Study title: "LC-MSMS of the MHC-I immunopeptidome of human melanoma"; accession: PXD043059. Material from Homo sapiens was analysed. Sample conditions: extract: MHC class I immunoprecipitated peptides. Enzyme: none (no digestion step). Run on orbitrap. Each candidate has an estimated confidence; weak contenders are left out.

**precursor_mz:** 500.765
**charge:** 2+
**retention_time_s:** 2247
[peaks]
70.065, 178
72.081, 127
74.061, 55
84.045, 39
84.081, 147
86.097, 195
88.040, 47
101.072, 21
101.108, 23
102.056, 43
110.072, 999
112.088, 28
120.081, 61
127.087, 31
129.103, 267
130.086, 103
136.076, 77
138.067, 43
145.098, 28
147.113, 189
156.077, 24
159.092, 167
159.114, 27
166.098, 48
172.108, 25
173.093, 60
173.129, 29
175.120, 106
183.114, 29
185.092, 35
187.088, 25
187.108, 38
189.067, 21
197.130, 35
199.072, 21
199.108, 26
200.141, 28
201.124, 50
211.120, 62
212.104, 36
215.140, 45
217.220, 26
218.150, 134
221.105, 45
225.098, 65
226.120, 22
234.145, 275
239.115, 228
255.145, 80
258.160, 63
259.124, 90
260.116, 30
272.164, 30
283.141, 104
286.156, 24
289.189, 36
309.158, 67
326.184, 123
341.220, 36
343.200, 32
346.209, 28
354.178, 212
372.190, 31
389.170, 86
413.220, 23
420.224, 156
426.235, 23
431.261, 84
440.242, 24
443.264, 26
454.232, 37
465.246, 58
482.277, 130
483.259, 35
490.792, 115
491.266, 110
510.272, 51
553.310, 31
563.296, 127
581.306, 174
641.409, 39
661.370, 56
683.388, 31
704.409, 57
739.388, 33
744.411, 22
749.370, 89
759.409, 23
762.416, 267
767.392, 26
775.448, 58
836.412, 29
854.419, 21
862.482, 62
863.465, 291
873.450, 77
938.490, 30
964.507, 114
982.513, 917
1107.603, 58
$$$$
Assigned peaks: 74.06 = Imm-T, 84.08 = Imm-K-NH3, 86.10 = Imm-L/I, 101.11 = Imm-K, 110.07 = Imm-H, 129.10 = y1-H2O, 130.09 = y1-NH3, 147.11 = y1, 159.09 = Imm-W, 211.12 = a2, 221.11 = b2-H2O, 234.15 = y2, 239.12 = b2, 272.16 = internal TGL, 343.20 = internal TGLA, 420.22 = y3, 482.28 = a5, 491.27 = y4, 510.27 = b5, 553.31 = a6, 563.30 = b6-H2O, 581.31 = b6, 661.37 = y6, 739.39 = a7, 744.41 = y7-H2O, 749.37 = b7-H2O, 762.42 = y7, 767.39 = b7, 836.41 = b8-H2O, 854.42 = b8, 863.47 = y8
Possible peptides:
- HTTGLAWSK (near certain)
Molecular formula: C45H69N13O13 | Calculated monoisotopic mass: 999.5138 Da | Bond coverage: 7 of 8 | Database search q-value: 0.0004 | Observed mass: 999.515 Da | Stretches of unproven order: G4-L5